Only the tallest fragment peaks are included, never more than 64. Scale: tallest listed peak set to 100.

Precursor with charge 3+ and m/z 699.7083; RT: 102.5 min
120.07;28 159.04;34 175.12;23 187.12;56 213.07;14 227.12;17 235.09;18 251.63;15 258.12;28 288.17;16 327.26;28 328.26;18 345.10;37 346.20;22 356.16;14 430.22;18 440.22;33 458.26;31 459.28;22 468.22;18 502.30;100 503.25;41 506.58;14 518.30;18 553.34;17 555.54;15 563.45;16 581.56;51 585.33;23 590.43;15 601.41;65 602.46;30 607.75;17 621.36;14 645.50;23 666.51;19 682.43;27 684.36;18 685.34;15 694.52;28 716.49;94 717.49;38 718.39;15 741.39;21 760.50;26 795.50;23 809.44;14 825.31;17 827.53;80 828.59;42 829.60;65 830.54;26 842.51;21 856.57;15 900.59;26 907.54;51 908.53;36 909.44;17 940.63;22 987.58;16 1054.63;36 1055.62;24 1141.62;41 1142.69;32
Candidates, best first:
#1 GPSLLLLDEATSALDVPTER | 99%
Molecular formula: C91H153N23O33 | Protein match: ABC transporter transmembrane region domain-containing protein (TGME49_263740, S8GDA4) | Protein positions: 919-938 | Neutral mass: 2096.103 Da
Fragment annotation: y1 175.12 | a4 327.26 | y4 502.30 | y4 iso1 503.25 | b6-H2O 563.45 | b6 581.56 | b12-H2O++ 590.43 | y5 601.41 | y5 iso1 602.46 | a7 666.51 | b14-H2O++ 682.43 | b7 694.52 | y6 716.49 | y6 iso1 717.49 | b8 809.44 | y7 829.60 | y7 iso1 830.54 | y8 900.59 | y9 987.58

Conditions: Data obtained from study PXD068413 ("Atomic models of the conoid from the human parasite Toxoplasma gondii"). The sample was sourced from Toxoplasma gondii. The sample was digested using trypsin. Mass spectrometer: Orbitrap Eclipse. Fragment tolerance: 0.5 m/z.